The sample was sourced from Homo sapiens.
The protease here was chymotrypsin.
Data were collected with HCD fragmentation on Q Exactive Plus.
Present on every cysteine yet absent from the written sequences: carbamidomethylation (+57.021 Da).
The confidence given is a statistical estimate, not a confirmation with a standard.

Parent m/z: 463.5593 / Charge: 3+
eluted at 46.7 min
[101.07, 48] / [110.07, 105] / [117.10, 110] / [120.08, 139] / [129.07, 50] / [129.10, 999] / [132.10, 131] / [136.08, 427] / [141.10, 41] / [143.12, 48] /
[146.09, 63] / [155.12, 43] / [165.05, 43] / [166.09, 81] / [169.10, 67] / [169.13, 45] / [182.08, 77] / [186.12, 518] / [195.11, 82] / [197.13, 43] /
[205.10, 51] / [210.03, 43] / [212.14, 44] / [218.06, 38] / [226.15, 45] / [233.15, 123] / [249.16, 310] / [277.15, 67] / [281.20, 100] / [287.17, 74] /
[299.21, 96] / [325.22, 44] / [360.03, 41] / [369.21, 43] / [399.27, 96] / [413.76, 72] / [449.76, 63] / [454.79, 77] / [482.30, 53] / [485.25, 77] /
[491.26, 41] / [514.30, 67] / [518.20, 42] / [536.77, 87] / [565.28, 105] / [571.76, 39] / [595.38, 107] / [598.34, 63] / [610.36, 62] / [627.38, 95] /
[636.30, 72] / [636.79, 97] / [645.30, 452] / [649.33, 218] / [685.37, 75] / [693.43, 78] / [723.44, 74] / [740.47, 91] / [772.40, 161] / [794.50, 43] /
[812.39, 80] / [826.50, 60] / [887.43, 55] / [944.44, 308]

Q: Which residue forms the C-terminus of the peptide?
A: Phenylalanine (F).

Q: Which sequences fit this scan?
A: VCGKGDSSIRYF (firm, 99%)

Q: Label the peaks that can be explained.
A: y1 = 166.09, y3 = 485.25, y4 = 598.34, y5 = 685.37, y6 = 772.40, y7 = 887.43, y8 = 944.44, y9++ = 536.77, y10++ = 565.28, y11++ = 645.30, y11-H2O++ = 636.30, y11-NH3++ = 636.79, F immonium = 120.08, Y immonium = 136.08

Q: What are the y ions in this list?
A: y1, y3, y4, y5, y6, y7, y8, y9, y10 and y11.

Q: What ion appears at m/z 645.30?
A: Assignment for m/z 645.30: y11++, i.e. the last 11 residues (CGKGDSSIRYF), charge 2+.

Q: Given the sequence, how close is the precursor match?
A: The theoretical value, m/z 463.5591, yields a relative error of +0.5 ppm.

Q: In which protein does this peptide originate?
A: Coronin-1B (CORO1B, Q9BR76), residues 284 to 295.